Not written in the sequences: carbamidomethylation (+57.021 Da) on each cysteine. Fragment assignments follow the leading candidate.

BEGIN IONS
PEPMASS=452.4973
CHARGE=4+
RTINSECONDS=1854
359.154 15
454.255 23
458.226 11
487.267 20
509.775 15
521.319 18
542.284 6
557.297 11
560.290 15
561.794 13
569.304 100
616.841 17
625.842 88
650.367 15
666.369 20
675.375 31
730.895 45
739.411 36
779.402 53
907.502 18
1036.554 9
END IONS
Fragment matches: y4 521.319; y5 650.367; y6 779.402; y7 907.502; y7^2 454.255; y8 1036.554; y9^2 569.304; y10^2 625.842; y11^2 675.375; y12^2 739.411; b4 458.226; b5 557.297; y8-18^2 509.775; y9-18^2 560.290; y10-18^2 616.841; y11-18^2 666.369; y12-17^2 730.895; TEQ internal 359.154
Best candidate: VTEQVLTEKEEAFRK
Reliability: very high, 99%
Chemical formula: C79H131N21O27
Matched intensity: 93%
Backbone bonds with an ion: 9 of 14
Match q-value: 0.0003

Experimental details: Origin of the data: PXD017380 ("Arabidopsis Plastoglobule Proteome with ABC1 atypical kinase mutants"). The sample analysed here came from Arabidopsis thaliana. Sample details: strain: Col-0; time: 2.5 weeks growth; medium: soil, 16 hour photoperiod. Proteins were cut into peptides with trypsin. Instrument: Q Exactive.